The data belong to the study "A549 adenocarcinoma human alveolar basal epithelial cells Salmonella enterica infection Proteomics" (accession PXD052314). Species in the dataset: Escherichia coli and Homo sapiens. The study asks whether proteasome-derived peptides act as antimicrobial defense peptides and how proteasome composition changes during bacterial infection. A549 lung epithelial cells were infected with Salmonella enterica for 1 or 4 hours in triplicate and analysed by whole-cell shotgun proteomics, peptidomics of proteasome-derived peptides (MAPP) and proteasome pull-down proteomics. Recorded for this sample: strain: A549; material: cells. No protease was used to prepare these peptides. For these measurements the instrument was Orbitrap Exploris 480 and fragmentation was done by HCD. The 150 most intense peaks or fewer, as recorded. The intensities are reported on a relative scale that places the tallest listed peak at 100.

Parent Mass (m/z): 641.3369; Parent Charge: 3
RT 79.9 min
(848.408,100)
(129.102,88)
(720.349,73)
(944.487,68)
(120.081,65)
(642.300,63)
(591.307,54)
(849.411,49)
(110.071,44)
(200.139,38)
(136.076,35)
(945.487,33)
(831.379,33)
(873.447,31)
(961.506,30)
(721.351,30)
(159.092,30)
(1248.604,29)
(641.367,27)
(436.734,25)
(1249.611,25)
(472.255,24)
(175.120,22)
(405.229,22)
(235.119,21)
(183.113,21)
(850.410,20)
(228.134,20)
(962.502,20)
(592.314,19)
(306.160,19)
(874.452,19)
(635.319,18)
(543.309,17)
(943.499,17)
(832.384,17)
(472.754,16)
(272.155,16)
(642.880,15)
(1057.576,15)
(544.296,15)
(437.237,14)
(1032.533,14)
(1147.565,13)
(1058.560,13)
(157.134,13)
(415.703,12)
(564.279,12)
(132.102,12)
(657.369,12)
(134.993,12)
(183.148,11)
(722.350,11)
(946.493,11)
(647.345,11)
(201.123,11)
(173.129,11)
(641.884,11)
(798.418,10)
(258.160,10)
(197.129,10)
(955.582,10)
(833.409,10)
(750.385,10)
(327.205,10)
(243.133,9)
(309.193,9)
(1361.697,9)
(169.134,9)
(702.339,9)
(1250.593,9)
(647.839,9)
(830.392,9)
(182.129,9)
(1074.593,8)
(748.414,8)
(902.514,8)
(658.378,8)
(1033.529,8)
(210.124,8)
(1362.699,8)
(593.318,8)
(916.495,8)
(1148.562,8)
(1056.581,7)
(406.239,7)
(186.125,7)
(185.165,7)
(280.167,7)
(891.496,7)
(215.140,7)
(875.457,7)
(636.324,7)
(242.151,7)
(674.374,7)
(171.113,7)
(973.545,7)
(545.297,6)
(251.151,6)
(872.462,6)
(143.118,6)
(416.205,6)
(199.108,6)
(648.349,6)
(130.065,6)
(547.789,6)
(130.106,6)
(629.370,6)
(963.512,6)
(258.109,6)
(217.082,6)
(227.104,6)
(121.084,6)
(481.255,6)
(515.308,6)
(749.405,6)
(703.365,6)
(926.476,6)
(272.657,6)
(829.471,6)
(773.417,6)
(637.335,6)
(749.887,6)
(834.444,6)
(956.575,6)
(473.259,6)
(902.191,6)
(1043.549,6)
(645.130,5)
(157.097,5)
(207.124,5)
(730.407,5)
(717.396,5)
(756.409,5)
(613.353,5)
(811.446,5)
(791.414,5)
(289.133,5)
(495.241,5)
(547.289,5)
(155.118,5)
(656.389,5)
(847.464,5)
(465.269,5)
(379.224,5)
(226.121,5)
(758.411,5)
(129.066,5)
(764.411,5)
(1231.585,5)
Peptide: QVVPHITDAIQEWVMR
Estimated confidence: 0.99
Mods: none; Molecular formula: C86H136N24O24S; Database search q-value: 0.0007; Protein: CTP synthase 1 (CTPS1, P17812); Position in protein: 112-127; Organism: Homo sapiens; Stretches of unproven order: Q1-V2
Fragment ions: 848.408 -> y6+, 720.349 -> y5+, 944.487 -> b9-NH3+, 591.307 -> y4+, 849.411 -> y6+ isotope, 110.071 -> imm H, 200.139 -> a2+, 945.487 -> b9-NH3+ isotope, 831.379 -> y6-NH3+, 873.447 -> b8-NH3+, 961.506 -> b9+, 721.351 -> y5+ isotope, 159.092 -> imm W, 1248.604 -> y10+, 436.734 -> b8-H2O++, 1249.611 -> y10+ isotope, 472.255 -> b9-H2O++, 175.120 -> y1+, 405.229 -> y3+, 235.119 -> internal PH, 850.410 -> y6+ 2nd isotope, 228.134 -> b2+, 962.502 -> b9+ isotope, 592.314 -> y4+ isotope, 306.160 -> y2+, 874.452 -> b8-NH3+ isotope, 635.319 -> internal PHITDA, 543.309 -> b5-H2O+, 943.499 -> b9-H2O+, 832.384 -> y6-NH3+ isotope, 472.754 -> b9-H2O++ isotope, 272.155 -> b5-H2O++, 1057.576 -> b10-NH3+, 544.296 -> b5-NH3+, 437.237 -> b8-H2O++ isotope, 1032.533 -> y8+, 1147.565 -> y9+, 415.703 -> y6-H2O++, 564.279 -> internal PHITD, 657.369 -> b6-NH3+, 722.350 -> y5+ 2nd isotope, 946.493 -> b9-NH3+ 2nd isotope, 197.129 -> internal VP, 750.385 -> b13-H2O++, 327.205 -> b3+, 309.193 -> b3-H2O+, 1361.697 -> y11+, 169.134 -> internal VP-CO, 702.339 -> y5-H2O+, 830.392 -> y6-H2O+, 1074.593 -> b10+, 658.378 -> b6-NH3+ isotope, 1033.529 -> y8+ isotope, 210.124 -> b2-H2O+, 1362.699 -> y11+ isotope, 593.318 -> y4+ 2nd isotope, 1148.562 -> y9+ isotope, 1056.581 -> b10-H2O+, 406.239 -> b4-H2O+, 215.140 -> internal IT, 875.457 -> b8-NH3+ 2nd isotope, 636.324 -> internal PHITDA isotope, 242.151 -> internal IQ, 545.297 -> b5-NH3+ isotope, 251.151 -> internal HI, 872.462 -> b8-H2O+, 416.205 -> y6-H2O++ isotope, 963.512 -> b9+ 2nd isotope, 258.109 -> internal QE, 217.082 -> internal TD, 481.255 -> b9++, 272.657 -> b5-H2O++ isotope, 749.887 -> y12++, 473.259 -> b9-H2O++ 2nd isotope, 207.124 -> internal PH-CO, 289.133 -> y2-NH3+, 656.389 -> b6-H2O+, 379.224 -> b7-H2O++, 758.411 -> b7-NH3+, 1231.585 -> y10-NH3+